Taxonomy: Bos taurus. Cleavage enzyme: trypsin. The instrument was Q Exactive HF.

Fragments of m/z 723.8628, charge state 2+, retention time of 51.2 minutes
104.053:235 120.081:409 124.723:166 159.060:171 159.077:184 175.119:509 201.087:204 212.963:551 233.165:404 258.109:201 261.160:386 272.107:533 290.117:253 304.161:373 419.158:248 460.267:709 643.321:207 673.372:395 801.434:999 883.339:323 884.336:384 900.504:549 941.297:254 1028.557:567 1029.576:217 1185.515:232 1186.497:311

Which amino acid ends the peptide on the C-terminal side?
Arginine [R].

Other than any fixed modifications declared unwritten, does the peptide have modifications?
No, none.

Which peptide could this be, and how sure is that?
1. MSAEQVQNVWVR [near certain, 99%]

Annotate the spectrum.
104.053 -> M immonium, 159.077 -> int(SA), 175.119 -> y1+, 201.087 -> int(AE), 258.109 -> int(EQ), 272.107 -> b3-H2O+, 290.117 -> b3+, 419.158 -> b4+, 460.267 -> y3+, 673.372 -> y5+, 801.434 -> y6+, 900.504 -> y7+, 1028.557 -> y8+

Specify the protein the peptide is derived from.
Secreted phosphoprotein 24 (SPP2, Q27967), residues 116 to 127.